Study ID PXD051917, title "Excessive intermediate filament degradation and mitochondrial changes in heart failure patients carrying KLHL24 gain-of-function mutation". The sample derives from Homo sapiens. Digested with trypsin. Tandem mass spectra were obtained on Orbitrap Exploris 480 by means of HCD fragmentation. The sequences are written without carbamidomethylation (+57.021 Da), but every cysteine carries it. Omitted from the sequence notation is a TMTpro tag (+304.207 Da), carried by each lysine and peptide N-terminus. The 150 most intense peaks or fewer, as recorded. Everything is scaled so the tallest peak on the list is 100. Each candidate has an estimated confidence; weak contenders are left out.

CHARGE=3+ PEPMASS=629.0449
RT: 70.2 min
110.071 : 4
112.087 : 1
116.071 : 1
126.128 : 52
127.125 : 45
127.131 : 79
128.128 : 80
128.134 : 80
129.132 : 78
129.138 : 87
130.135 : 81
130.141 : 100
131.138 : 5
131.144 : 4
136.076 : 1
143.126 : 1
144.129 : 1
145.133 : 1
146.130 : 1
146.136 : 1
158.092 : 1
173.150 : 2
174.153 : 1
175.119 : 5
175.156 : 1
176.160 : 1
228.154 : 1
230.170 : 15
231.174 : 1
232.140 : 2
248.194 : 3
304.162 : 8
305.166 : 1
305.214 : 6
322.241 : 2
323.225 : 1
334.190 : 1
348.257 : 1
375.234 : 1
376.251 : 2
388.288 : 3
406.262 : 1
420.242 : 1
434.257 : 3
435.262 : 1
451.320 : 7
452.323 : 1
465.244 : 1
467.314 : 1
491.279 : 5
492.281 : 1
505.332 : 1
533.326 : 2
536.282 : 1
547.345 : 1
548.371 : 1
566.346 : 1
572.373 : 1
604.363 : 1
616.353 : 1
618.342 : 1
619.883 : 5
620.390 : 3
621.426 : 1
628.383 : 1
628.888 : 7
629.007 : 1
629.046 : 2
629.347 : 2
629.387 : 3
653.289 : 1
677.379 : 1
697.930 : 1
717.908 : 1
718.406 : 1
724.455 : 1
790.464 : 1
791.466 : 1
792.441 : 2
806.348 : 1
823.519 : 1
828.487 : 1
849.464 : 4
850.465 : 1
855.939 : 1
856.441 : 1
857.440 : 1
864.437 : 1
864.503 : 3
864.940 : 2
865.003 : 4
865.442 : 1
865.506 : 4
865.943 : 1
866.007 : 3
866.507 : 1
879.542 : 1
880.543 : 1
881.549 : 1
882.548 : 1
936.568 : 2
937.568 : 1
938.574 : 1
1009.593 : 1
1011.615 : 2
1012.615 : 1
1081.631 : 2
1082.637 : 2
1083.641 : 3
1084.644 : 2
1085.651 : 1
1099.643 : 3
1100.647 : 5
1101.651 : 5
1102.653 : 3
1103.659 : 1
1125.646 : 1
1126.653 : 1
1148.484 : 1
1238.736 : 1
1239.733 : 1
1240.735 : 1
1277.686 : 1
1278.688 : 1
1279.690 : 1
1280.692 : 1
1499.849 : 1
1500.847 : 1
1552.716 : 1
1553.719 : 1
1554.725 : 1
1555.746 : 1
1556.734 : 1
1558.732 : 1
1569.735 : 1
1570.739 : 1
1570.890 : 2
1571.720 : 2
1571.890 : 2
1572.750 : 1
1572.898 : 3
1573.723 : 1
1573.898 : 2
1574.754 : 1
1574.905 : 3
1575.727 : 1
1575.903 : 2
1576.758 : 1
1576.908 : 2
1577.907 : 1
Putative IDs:
#1 ADIKGPEDK, strong, 90%
Mods: only the fixed ones
Calculated mass: 1884.1138 Da
Intensity explained: 77%
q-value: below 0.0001
Protein's organism: Homo sapiens
Stretches of unproven order: P6-E7
Identified fragments: 126.128 (tag reporter), 127.125 (tag reporter), 127.131 (tag reporter), 128.128 (tag reporter), 128.134 (tag reporter), 129.132 (tag reporter), 129.138 (tag reporter), 130.135 (tag reporter), 130.141 (tag reporter), 131.138 (tag reporter), 131.144 (tag reporter), 305.214 (tag ion), 348.257 (a1), 376.251 (b1), 451.320 (y1), 452.323 (y1 isotope), 491.279 (b2), 492.281 (b2 isotope), 547.345 (b5++), 566.346 (y2), 604.363 (b3), 629.046 (p+++), 677.379 (y3-H2O), 697.930 (y7++), 717.908 (b8++), 718.406 (b8++ isotope), 792.441 (y4), 849.464 (y5), 850.465 (y5 isotope)